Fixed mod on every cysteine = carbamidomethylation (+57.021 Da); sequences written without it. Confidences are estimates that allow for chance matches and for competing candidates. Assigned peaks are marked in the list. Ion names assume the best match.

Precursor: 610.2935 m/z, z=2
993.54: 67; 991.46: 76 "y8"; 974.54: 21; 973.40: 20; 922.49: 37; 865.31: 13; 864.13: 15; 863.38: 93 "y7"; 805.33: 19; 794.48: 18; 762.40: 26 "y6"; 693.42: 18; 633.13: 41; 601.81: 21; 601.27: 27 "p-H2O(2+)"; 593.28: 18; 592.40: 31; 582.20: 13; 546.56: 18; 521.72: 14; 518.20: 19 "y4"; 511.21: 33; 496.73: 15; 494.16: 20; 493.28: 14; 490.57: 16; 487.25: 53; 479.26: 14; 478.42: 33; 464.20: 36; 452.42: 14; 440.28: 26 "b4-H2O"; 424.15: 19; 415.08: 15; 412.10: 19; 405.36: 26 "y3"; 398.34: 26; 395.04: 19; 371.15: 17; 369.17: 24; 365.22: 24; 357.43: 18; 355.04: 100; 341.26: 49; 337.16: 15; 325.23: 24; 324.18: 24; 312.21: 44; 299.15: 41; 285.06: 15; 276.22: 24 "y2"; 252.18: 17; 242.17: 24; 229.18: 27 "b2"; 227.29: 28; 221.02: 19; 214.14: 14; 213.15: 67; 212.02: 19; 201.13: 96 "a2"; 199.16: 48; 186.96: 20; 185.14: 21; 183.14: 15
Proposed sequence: DIQTEDIETR
Posterior probability: 99%
PTMs: none
Theoretical neutral mass: 1218.5728 Da
Precursor mass error: -0.3 ppm
Explained intensity: 24%
From protein: Cytoplasmic dynein 2 intermediate chain 1 (Dync2i1, Q8C761)
Precursor neutral mass: 1218.572 Da
Order taken from the database: D1-I2, E5-D6, T9-R10

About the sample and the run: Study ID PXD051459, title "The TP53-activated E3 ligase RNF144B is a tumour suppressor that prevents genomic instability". The material is from Mus musculus. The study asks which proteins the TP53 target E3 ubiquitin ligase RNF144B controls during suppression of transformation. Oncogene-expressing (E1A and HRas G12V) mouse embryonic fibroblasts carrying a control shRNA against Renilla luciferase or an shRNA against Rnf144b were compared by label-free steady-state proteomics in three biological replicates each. Recorded for this sample: material: oncogene-expressing (E1A, HRas G12V) mouse embryonic fibroblasts; genotype: control shRNA (Renilla); medium: DMEM with 10% FBS. Proteins were subjected to digestion with trypsin. Fragmentation by HCD; spectra measured on Orbitrap Eclipse. Fragments were measured at unit resolution, so match them within 0.5 m/z.